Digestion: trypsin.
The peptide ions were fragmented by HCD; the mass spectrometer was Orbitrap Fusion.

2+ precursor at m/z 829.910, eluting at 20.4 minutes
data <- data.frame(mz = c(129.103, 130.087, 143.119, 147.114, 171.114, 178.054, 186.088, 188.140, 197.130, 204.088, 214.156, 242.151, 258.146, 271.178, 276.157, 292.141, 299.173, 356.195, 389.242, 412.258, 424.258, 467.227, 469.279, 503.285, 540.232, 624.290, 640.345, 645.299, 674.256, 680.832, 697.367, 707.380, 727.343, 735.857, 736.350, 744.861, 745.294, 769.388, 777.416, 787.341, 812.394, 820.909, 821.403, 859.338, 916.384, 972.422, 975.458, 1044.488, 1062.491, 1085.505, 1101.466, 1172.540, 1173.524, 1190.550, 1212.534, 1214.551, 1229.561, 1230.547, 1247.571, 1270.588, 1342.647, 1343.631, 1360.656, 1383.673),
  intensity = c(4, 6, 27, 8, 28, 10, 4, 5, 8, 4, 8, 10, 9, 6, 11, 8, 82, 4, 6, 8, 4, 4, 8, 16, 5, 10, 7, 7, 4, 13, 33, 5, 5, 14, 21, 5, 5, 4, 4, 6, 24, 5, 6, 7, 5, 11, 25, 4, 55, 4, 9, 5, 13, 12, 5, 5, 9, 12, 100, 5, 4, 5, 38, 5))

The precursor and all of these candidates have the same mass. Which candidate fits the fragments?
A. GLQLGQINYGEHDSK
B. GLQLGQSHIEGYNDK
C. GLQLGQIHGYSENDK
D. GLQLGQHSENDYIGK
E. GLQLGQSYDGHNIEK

E, which is GLQLGQSYDGHNIEK.

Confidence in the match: confident
Fragment annotation: 1247.571 = y11, 299.173 = b3, 1062.491 = y9, 1360.656 = y12, 697.367 = y6, 171.114 = b2, 143.119 = a2, 975.458 = y8, 812.394 = y7, 736.350 = y13-NH3^2+, 503.285 = y4, 735.857 = y13-H2O^2+, 1173.524 = y10-NH3, 680.832 = y12^2+, 1190.550 = y10, 1230.547 = y11-NH3, 276.157 = y2, 242.151 = internal-LQ, 624.290 = y11^2+, 258.146 = y2-H2O, 1229.561 = y11-H2O, 412.258 = b4, 214.156 = internal-LQ-CO, 147.114 = y1, 469.279 = b5, 640.345 = y5, 821.403 = parent-NH3^2+, 130.087 = y1-NH3, 271.178 = a3, 389.242 = y3, 1270.588 = b12, 744.861 = y13^2+, 1383.673 = b13, 1343.631 = y12-NH3, 1172.540 = y10-H2O, 820.909 = parent-H2O^2+, 129.103 = y1-H2O, 1342.647 = y12-H2O, 1044.488 = y9-H2O, 186.088 = internal-GQ